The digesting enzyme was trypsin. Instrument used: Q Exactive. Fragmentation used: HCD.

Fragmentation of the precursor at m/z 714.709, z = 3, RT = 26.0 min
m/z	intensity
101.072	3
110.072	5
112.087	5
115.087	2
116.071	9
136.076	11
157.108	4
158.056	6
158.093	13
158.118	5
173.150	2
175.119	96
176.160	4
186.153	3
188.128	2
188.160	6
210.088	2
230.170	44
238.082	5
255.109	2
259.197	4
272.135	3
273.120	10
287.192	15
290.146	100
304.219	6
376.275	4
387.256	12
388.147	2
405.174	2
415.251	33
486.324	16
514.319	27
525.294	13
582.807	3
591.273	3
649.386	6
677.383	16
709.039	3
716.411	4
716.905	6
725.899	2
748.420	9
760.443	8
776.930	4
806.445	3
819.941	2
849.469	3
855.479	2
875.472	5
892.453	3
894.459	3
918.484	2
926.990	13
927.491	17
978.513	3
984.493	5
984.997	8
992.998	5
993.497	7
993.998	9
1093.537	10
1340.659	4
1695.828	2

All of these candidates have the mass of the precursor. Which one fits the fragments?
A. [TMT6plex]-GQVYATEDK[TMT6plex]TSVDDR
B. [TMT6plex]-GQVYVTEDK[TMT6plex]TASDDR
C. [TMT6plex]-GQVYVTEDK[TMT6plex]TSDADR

Answer: A, [TMT6plex]-GQVYATEDK[TMT6plex]TSVDDR.

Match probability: 99%
Interpreted peaks: 101.072: imm Q, 112.087: imm R-NH3, 136.076: imm Y, 157.108: y1-H2O, 158.093: y1-NH3, 175.119: y1, 230.170: whole tag, 259.197: a1, 272.135: y2-H2O, 273.120: y2-NH3, 287.192: b1, 290.146: y2, 387.256: a2, 388.147: y3-NH3, 405.174: y3, 415.251: b2, 486.324: a3, 514.319: b3, 525.294: y7²⁺, 582.807: y8²⁺, 591.273: y5, 649.386: a4, 677.383: b4, 709.039: parent-NH3³⁺, 725.899: b9²⁺, 748.420: b5, 819.941: b11²⁺, 849.469: b6, 918.484: b13-NH3²⁺, 926.990: b13²⁺, 927.491: b13²⁺ 13C, 978.513: b7, 1093.537: b8